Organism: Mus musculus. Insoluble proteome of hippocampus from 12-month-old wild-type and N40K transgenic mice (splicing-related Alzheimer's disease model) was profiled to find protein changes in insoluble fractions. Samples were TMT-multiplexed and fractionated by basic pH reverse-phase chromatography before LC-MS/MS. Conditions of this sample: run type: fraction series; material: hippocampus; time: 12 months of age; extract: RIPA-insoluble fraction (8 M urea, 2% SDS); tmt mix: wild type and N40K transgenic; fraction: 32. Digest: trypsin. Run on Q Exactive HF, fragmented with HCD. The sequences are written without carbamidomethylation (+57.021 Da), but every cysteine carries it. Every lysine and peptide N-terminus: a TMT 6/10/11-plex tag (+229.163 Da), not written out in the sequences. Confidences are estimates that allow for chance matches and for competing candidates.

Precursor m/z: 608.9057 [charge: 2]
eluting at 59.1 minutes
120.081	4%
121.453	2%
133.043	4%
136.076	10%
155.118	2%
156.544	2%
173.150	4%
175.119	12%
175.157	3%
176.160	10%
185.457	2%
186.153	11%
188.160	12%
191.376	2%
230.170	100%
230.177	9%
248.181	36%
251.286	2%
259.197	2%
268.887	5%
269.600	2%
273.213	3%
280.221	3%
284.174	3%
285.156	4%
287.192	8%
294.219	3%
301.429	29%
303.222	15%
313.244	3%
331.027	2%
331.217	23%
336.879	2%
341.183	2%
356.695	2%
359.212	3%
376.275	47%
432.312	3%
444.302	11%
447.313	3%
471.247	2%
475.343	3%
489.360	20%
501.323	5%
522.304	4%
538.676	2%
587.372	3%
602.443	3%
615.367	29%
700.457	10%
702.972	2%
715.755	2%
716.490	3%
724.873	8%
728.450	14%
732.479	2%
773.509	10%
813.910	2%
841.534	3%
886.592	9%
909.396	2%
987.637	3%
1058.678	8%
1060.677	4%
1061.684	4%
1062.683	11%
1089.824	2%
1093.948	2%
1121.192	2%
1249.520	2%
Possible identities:
1. TLGNIIK 80%
2. TLGNILK 20%
These differ only by I and L, which have the same mass.
Measured neutral mass: 1215.797 Da
Fragment matches (best match): intact tag = 230.17; y1 = 376.28; b4 = 615.37; b1 = 331.22; y2 = 489.36; a1 = 303.22; b5 = 728.45; b2 = 444.30; y5 = 773.51; a5 = 700.46; y6 = 886.59; b3 = 501.32; internal-LGN = 285.16; y3 = 602.44; y4 = 716.49; b6 = 841.53; a4 = 587.37